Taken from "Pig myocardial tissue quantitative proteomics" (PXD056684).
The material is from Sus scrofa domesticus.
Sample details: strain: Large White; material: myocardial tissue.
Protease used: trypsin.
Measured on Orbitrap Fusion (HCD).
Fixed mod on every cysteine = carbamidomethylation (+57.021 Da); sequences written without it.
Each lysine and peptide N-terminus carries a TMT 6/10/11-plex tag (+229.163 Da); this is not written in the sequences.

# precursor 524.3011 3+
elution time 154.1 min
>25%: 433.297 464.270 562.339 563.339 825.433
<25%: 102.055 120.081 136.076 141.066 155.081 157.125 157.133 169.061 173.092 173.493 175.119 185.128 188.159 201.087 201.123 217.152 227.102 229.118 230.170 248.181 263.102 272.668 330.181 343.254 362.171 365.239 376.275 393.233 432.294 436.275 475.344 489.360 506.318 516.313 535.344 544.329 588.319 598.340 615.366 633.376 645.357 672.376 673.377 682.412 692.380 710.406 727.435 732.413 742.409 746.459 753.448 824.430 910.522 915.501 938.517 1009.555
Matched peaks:
- y1 +K, 376.275
- y2 +G, 433.297
- y2²⁺, 217.152
- y3 +E, 562.339
- y4 +A, 633.376
- y5 +L, 746.459
- b1 +Y, 393.233
- b2 +A, 464.270
- b3 +V, 563.339
- b4 +F, 710.406
- b5 +D, 825.433
- b6 +L, 938.517
- b7 +A, 1009.555
- y3-H2O, 544.329
- y3-H2O²⁺, 272.668
- y4-H2O, 615.366
- a1, 365.239
- a2, 436.275
- a3, 535.344
- a4, 682.412
- a6, 910.522
- int(LA-CO), 157.133
- int(AE-CO), 173.092
- int(LA), 185.128
- int(AE), 201.087
- int(DL-CO), 201.123
- int(DL), 229.118
- int(FD), 263.102
- int(VFD), 362.171
- Imm-E, 102.055
- Imm-F, 120.081
- Imm-Y, 136.076
- tag ion, 230.170
Top hit: YAVFDLAEGK (confidence 99%)
Elemental formula: C68[13C]8H117N13[15N]2O20 | Monoisotopic mass: 1569.8808 Da | Intensity explained: 91% | Backbone bonds with an ion: 9 of 9 | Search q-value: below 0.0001 | Observed mass: 1569.881 Da